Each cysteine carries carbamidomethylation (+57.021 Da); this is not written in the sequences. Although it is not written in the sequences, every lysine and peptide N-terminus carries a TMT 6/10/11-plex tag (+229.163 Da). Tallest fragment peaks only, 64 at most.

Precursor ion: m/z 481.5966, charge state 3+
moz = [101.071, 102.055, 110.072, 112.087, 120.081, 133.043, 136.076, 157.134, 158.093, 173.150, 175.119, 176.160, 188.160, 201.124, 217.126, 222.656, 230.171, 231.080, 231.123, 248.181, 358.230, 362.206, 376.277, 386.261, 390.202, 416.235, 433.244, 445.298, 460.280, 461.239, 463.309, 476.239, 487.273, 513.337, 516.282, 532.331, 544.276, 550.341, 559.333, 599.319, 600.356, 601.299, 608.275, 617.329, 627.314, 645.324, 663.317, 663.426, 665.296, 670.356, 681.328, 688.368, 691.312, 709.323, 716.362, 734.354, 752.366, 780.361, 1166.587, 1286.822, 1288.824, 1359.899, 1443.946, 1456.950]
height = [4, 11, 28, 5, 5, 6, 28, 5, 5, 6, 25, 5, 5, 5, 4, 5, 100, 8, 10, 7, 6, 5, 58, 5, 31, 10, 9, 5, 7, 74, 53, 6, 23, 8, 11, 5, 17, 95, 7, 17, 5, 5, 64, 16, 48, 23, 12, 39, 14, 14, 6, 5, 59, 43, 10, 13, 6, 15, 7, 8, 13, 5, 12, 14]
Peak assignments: y(1) (376.277); y(2) (463.309); y(3) (550.341); y(4) (663.426); b(1) (390.202); b(2) (461.239); b(3) (608.275); b(4) (709.323); b(5) (780.361); y(2)-H2O (445.298); y(3)-H2O (532.331); b(3)-CH4SO (544.276); b(4)-CH4SO (645.324); b(4)-H2O (691.312); b(5)-CH4SO (716.362); a(1) (362.206); a(2) (433.244); a(4) (681.328); a(5) (752.366); LS internal (201.124); immonium C(cam) (133.043); whole tag (230.171)
Top hit: CAM(+15.99)TALSSK
Match confidence: firm
Mods: oxidation on M3
Elemental formula: C54[13C]8H109N13[15N]2O19S2
Precursor mass error: +0.3 ppm
Bond coverage: 8 of 8
Organism: Homo sapiens
Measured neutral mass: 1441.768 Da
Residues the ladder does not order: none

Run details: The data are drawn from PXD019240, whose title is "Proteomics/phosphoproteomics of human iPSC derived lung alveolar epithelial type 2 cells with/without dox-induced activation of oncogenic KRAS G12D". Origin (species): Homo sapiens. Experimental condition: strain: iPSC line with NKX2-1 GFP and SFTPC tdTomato reporters; material: iPSC-derived alveolar epithelial type 2 cells; genotype: doxycycline-inducible KRAS G12D in AAVS1; extract: whole proteome; tmt mix: doxycycline vs vehicle. Protease used: trypsin. Instrument: Q Exactive HF-X. Where isotope peaks gave a fragment's charge, it was converted to its singly charged m/z.